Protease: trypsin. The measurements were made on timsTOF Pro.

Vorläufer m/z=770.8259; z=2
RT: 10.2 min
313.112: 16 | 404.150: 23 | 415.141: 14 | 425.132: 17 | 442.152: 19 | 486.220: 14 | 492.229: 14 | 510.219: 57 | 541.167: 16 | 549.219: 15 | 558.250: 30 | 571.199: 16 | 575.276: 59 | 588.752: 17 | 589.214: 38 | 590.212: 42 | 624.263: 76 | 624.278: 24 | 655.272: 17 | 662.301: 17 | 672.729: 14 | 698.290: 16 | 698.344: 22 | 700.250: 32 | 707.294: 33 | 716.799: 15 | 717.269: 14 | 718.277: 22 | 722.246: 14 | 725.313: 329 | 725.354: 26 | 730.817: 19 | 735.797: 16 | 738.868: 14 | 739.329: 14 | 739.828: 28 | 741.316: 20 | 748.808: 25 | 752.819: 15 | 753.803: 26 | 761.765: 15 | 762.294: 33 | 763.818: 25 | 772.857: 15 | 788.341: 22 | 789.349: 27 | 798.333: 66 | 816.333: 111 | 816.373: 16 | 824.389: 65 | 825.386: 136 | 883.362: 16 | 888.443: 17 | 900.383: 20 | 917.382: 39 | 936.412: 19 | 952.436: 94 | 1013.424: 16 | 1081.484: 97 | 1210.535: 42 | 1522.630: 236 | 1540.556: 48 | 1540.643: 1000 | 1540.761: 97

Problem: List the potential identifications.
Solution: GGSEEEQVTNTM(+15.99)DK
Match confidence: 0.99

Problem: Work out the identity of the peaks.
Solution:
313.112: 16 [b4-H2O] | 404.150: 23 [?] | 415.141: 14 [?] | 425.132: 17 [?] | 442.152: 19 [b5-H2O] | 486.220: 14 [int EEQV] | 492.229: 14 [?] | 510.219: 57 [y4] | 541.167: 16 [?] | 549.219: 15 [?] | 558.250: 30 [?] | 571.199: 16 [b6-H2O] | 575.276: 59 [?] | 588.752: 17 [?] | 589.214: 38 [b6] | 590.212: 42 [?] | 624.263: 76 [y5] | 624.278: 24 [?] | 655.272: 17 [?] | 662.301: 17 [?] | 672.729: 14 [?] | 698.290: 16 [?] | 698.344: 22 [?] | 700.250: 32 [b7-NH3] | 707.294: 33 [y6-H2O] | 716.799: 15 [?] | 717.269: 14 [b7] | 718.277: 22 [?] | 722.246: 14 [?] | 725.313: 329 [y6] | 725.354: 26 [?] | 730.817: 19 [?] | 735.797: 16 [?] | 738.868: 14 [?] | 739.329: 14 [?] | 739.828: 28 [?] | 741.316: 20 [?] | 748.808: 25 [?] | 752.819: 15 [?] | 753.803: 26 [?] | 761.765: 15 [?] | 762.294: 33 [?] | 763.818: 25 [?] | 772.857: 15 [?] | 788.341: 22 [a8] | 789.349: 27 [?] | 798.333: 66 [b8-H2O] | 816.333: 111 [b8] | 816.373: 16 [?] | 824.389: 65 [y7] | 825.386: 136 [?] | 883.362: 16 [?] | 888.443: 17 [y8-CH4SO] | 900.383: 20 [?] | 917.382: 39 [b9] | 936.412: 19 [?] | 952.436: 94 [y8] | 1013.424: 16 [b10-H2O] | 1081.484: 97 [y9] | 1210.535: 42 [y10] | 1522.630: 236 [?] | 1540.556: 48 [?] | 1540.643: 1000 [precursor] | 1540.761: 97 [?]

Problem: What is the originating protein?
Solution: Transaldolase (A0A8C7R2N5, Oncorhynchus mykiss), residues 166 to 179; number of other genes with the same peptide: 6.

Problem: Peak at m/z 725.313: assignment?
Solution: The peak at m/z 725.313 comes from y6, that is, the last 6 residues (TNTMDK), charge 1+.